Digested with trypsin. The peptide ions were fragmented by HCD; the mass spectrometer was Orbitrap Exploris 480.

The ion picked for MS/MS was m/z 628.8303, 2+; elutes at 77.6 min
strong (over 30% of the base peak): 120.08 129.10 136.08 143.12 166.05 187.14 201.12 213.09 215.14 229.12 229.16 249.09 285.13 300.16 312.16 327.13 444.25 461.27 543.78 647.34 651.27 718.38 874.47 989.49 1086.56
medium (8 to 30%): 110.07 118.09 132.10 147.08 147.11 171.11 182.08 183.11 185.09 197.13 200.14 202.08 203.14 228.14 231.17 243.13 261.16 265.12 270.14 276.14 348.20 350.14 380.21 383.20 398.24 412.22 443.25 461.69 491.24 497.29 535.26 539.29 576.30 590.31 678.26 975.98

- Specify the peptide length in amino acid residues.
  12 amino acid residues.

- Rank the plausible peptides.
  GLPDNIADSLNK [99%]

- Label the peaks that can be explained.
  543.78  y10²⁺
444.25  y4-NH3
647.34  y6
143.12  a2
327.13  int(PDN)
989.49  y9
874.47  y8
1086.56  y10
461.27  y4
300.16  int(IAD)
129.10  y1-H2O
261.16  y2
576.30  y5
171.11  b2
535.26  y10-NH3²⁺
147.11  y1
383.20  b4

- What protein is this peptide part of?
  UTP--glucose-1-phosphate uridylyltransferase (ugp2b, A0A8M1P748), residues 142 to 153.

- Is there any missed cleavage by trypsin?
  Zero missed sites.